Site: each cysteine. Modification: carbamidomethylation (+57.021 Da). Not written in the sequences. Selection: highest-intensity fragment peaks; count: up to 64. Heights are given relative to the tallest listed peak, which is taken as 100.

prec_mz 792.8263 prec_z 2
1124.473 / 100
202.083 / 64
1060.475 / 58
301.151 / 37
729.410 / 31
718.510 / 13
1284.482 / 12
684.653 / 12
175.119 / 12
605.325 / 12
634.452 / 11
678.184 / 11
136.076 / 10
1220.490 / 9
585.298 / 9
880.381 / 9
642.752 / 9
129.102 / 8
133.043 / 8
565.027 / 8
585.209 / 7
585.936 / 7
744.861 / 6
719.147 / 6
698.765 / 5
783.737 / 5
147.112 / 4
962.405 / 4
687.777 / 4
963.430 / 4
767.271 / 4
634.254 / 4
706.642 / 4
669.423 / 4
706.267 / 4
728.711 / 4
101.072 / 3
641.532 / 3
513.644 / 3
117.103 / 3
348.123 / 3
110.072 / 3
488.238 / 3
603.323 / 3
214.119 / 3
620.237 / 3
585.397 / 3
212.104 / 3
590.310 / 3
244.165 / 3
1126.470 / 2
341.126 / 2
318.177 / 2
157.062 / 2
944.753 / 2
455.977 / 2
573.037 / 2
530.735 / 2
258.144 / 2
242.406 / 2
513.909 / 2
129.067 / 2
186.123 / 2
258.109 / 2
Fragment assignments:
175.119 y1 +R
605.325 y5
880.381 y7 +CD
1124.473 y9 +PM(+15.99)
642.752 y10^2 +C
202.083 b2 +SN
301.151 b3 +V
1060.475 y9-CH4SO
186.123 internal NV-CO
214.119 internal NV
133.043 C(cam) immonium
ID: SNVCPM(+15.99)CDSETLR, probability 99%
Modifications: oxidation on M6; Explained intensity: 53%; Bonds covered: 6 of 12; Neutral mass: 1583.638 Da; Order not shown by the fragments: S1-N2, P5-M6, C7-D8, S9-L12

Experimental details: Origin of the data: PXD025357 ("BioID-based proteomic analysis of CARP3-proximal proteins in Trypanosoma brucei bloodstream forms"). The specimen is from Trypanosoma brucei. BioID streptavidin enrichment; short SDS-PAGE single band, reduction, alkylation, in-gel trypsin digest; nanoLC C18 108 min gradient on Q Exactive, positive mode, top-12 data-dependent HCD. Conditions of this sample: material: cells; time: bloodstream form. Protease: trypsin. Measured on Q Exactive. Note that fragments of known charge are reported as if singly charged.